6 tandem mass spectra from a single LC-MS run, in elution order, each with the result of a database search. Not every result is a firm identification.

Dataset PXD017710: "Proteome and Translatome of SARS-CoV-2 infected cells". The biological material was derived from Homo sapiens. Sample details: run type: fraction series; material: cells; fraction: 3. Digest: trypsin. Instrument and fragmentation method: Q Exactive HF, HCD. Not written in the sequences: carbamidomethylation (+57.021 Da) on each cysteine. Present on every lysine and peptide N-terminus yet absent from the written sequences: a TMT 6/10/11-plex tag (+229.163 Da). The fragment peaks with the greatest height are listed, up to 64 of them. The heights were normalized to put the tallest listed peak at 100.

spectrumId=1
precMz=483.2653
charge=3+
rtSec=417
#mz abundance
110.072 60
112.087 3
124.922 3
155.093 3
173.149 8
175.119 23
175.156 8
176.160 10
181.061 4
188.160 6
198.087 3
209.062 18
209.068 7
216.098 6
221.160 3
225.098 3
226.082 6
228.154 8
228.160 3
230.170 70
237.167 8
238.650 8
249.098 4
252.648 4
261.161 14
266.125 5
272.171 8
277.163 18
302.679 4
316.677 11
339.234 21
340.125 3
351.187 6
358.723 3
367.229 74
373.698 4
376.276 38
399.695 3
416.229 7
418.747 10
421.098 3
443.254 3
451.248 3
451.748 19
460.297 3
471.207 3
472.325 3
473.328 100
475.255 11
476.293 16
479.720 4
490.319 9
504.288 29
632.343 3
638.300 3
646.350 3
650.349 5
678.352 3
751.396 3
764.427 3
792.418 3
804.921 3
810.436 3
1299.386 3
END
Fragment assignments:
- 110.072: imm H
- 230.170: cleaved tag
- 237.167: y(2)++
- 252.648: b(2)++
- 266.125: internal-HQ
- 316.677: b(3)++
- 339.234: a(1)
- 367.229: b(1)
- 373.698: b(4)++
- 376.276: y(1)
- 473.328: y(2)
- 476.293: a(2)
- 479.720: b(6)-NH3++
- 504.288: b(2)
- 632.343: b(3)
Proposed peptides:
1. HHQNNDPK [0.99]
Formula: C56[13C]8H100N18[15N]2O18; Error: +0.5 ppm; Backbone bonds with an ion: 6 of 7; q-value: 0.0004; Neutral mass: 1446.774 Da

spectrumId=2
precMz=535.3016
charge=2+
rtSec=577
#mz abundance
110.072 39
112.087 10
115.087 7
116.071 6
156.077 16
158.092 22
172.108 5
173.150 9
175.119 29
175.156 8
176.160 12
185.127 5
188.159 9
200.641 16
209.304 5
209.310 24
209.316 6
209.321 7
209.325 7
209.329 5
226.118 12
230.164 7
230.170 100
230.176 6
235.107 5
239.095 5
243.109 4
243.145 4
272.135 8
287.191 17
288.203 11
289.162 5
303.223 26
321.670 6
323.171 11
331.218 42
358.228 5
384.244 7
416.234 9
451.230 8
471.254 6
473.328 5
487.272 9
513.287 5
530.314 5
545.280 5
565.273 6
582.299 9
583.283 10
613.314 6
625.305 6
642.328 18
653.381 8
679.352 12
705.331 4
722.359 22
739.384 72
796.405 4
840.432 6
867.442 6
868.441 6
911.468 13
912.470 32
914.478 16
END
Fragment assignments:
- 112.087: imm R-NH3
- 158.092: y(1)-NH3
- 175.119: y(1)
- 230.170: cleaved tag
- 243.109: internal-QGG
- 272.135: y(3)-NH3
- 289.162: y(3)
- 303.223: a(1)
- 321.670: y(6)++
- 323.171: internal-PPQ
- 331.218: b(1)
- 451.230: internal-PPQQ
- 545.280: y(5)
- 565.273: internal-PPQQGG
- 625.305: y(6)-NH3
- 642.328: y(6)
- 653.381: b(4)
- 722.359: y(7)-NH3
- 739.384: y(7)
Proposed peptides:
1. TPPQQGGR [0.99]
Formula: C42[13C]4H77N14[15N]O14; Error: +0.7 ppm; Backbone bonds with an ion: 6 of 7; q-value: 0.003; Neutral mass: 1068.589 Da

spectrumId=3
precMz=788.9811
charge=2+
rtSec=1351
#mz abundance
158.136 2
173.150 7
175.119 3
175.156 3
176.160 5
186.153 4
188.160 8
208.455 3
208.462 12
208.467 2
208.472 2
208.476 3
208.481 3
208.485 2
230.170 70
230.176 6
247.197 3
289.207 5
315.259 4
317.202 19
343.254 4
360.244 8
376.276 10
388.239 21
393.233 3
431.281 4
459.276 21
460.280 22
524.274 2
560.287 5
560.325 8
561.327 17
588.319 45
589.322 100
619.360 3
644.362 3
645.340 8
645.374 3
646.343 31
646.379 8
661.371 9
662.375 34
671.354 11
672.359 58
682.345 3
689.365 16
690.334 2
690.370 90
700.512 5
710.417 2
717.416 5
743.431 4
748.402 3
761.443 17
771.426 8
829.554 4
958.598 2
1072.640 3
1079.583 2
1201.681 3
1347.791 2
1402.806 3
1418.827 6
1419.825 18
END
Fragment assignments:
- 230.170: cleaved tag
- 315.259: a(1)
- 343.254: b(1)
- 376.276: y(1)
- 619.360: y(3)
- 700.512: b(2)
- 748.402: y(4)
- 829.554: b(3)
- 958.598: b(4)
- 1072.640: b(5)
- 1201.681: b(6)
Proposed peptides:
1. IKEENEK [0.80]
2. LKEENEK [0.10]
Neutral mass: 1575.948 Da

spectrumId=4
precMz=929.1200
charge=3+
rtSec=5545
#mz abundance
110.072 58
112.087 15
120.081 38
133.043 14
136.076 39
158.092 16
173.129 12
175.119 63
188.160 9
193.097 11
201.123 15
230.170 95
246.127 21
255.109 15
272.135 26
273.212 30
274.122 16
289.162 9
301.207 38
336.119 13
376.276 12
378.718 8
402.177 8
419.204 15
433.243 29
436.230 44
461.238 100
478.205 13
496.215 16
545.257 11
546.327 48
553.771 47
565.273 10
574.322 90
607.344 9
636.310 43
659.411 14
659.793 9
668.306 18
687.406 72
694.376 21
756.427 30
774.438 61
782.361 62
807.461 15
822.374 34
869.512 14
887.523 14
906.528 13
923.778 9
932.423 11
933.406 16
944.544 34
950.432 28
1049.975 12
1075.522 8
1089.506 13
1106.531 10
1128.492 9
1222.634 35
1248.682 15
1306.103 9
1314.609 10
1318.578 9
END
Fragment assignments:
- 112.087: imm R-NH3
- 120.081: imm F
- 133.043: imm C(cam)
- 136.076: imm Y
- 158.092: y(1)-NH3
- 173.129: internal-IS-CO
- 175.119: y(1)
- 201.123: internal-IS
- 230.170: cleaved tag
- 246.127: internal-CL-CO
- 272.135: y(2)-NH3
- 273.212: a(1)
- 274.122: internal-CL
- 289.162: y(2)
- 301.207: b(1)
- 336.119: internal-GYD
- 419.204: y(3)-NH3
- 433.243: a(2)
- 436.230: y(3)
- 461.238: b(2)
- 545.257: y(9)-NH3++
- 546.327: a(3)
- 553.771: y(9)++
- 565.273: y(4)
- 574.322: b(3)
- 636.310: y(5)
- 659.411: a(4)
- 659.793: y(11)-NH3++
- 668.306: y(11)++
- 687.406: b(4)
- 756.427: b(5)-H2O
- 774.438: b(5)
- 782.361: y(13)++
- 822.374: y(7)
- 869.512: b(6)-H2O
- 887.523: b(6)
- 932.423: y(8)-H2O
- 933.406: y(8)-NH3
- 944.544: b(7)
- 950.432: y(8)
- 1049.975: y(18)++
- 1075.522: b(17)++
- 1089.506: y(9)-NH3
- 1106.531: y(9)
- 1222.634: b(9)
- 1318.578: y(11)-NH3
Proposed peptides:
1. ACLISLGYDVENDRQGEAEFNR [0.99]
Formula: C115[13C]4H186N33[15N]O41S; Error: +1.5 ppm; Backbone bonds with an ion: 17 of 21; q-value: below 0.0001; Neutral mass: 2784.338 Da

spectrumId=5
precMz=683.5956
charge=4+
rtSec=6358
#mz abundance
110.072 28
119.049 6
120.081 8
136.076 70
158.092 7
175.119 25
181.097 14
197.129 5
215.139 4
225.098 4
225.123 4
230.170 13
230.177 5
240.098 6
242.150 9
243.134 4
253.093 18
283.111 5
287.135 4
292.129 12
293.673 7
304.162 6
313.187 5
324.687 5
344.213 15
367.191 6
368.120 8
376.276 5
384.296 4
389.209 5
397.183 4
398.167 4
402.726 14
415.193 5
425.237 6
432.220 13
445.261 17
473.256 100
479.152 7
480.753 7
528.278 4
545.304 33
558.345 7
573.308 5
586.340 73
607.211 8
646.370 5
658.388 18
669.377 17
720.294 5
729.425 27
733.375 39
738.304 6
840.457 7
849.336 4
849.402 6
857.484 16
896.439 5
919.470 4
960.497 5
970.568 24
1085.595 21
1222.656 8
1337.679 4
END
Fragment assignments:
- 110.072: imm H
- 136.076: imm Y
- 158.092: y(1)-NH3
- 175.119: y(1)
- 215.139: internal-EL-CO
- 225.098: internal-DH-CO
- 225.123: internal-EL-H2O
- 230.170: cleaved tag
- 242.150: internal-QL
- 243.134: internal-EL
- 253.093: internal-DH
- 287.135: y(2)-NH3
- 292.129: internal-YQ
- 304.162: y(2)
- 313.187: internal-LQA
- 344.213: b(1)
- 368.120: internal-DHD
- 415.193: y(3)-NH3
- 432.220: y(3)
- 445.261: a(2)
- 473.256: b(2)
- 528.278: y(4)-NH3
- 545.304: y(4)
- 558.345: a(3)
- 586.340: b(3)
- 658.388: y(5)
- 669.377: b(4)-CH4SO
- 729.425: y(6)
- 733.375: b(4)
- 840.457: y(7)-NH3
- 857.484: y(7)
- 896.439: b(5)
- 960.497: b(6)-CH4SO
- 970.568: y(8)
- 1085.595: y(9)
- 1222.656: y(10)
- 1337.679: y(11)
Proposed peptides:
1. NELM[Oxidation]YQLEQDHDLQAILQER [0.99]
Formula: C114[13C]4H188N31[15N]O40S; Error: +1.7 ppm; Backbone bonds with an ion: 16 of 19; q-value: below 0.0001; Neutral mass: 2730.353 Da

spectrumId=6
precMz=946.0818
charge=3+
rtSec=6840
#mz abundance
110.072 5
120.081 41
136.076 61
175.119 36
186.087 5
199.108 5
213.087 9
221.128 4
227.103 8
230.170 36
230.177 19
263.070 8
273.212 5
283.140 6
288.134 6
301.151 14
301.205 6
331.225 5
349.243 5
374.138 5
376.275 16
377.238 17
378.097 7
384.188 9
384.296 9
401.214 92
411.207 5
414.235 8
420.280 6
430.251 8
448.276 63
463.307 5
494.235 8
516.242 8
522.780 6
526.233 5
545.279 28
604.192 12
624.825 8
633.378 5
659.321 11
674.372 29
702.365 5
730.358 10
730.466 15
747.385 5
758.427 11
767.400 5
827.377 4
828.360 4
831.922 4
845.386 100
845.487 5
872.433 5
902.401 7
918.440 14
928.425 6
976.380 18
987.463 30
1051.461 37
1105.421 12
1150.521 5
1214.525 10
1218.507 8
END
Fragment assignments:
- 120.081: imm F
- 136.076: imm Y
- 175.119: y(1)
- 199.108: internal-PE-CO
- 213.087: internal-DP
- 227.103: internal-PE
- 230.170: cleaved tag
- 263.070: internal-M[Oxidation]D
- 349.243: a(1)
- 374.138: internal-PEM[Oxidation]
- 377.238: b(1)
- 378.097: internal-M[Oxidation]DD
- 384.188: y(3)-NH3
- 401.214: y(3)
- 420.280: a(2)
- 448.276: b(2)
- 516.242: y(4)
- 604.192: internal-PEM[Oxidation]DD
- 674.372: b(4)
- 872.433: b(6)-CH4SO
- 976.380: y(8)
- 987.463: b(7)-CH4SO
- 1051.461: b(7)
- 1105.421: y(9)
- 1150.521: b(8)-CH4SO
- 1214.525: b(8)
- 1218.507: y(10)
Proposed peptides:
1. FAPEM[Oxidation]DDYVGTFLEGCQDDPER [0.99]
Formula: C119[13C]4H179N28[15N]O44S2; Error: +1.0 ppm; Backbone bonds with an ion: 11 of 21; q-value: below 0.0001; Neutral mass: 2835.224 Da